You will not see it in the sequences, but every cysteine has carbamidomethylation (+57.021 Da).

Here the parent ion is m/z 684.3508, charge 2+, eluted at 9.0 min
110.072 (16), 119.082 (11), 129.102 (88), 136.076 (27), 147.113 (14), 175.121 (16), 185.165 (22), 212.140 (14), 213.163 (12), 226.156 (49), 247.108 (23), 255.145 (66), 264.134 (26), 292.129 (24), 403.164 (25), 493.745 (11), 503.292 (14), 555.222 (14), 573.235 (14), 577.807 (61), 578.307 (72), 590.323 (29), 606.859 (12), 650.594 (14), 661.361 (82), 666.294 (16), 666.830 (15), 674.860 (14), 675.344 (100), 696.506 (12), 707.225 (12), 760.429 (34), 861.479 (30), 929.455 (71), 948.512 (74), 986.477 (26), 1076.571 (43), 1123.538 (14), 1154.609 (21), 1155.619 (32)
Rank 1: QYQSTVASGTVAR
P(correct): 0.99
Not ruled out: none
Mods: none | Formula: C57H94N18O21 | Precursor error: +2.2 ppm | Backbone bonds with an ion: 8 of 12 | Protein: Nucleolar GTP-binding protein 2 (GNL2, Q13823) | Position in protein: 61-73 | Termini: one end was not made by the enzyme | Stretches of unproven order: Q1-Y2, G9-A12
Marked peaks:
- parent-18(2+), 675.344
- y7, 661.361
- y10, 948.512
- y11, 1076.571
- y8, 760.429
- y9, 861.479
- y6, 590.323
- imm. Y, 136.076
- a2, 264.134
- b3-17, 403.164
- b2, 292.129
- y1, 175.121
- y5, 503.292

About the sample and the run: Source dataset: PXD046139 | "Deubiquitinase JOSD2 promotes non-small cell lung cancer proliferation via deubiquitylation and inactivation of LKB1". The sample comes from Homo sapiens. Recorded for this sample: material: cell lysate affinity pull-down. Proteins were proteolysed with trypsin. The spectra come from Q Exactive Plus, and fragmentation was by HCD.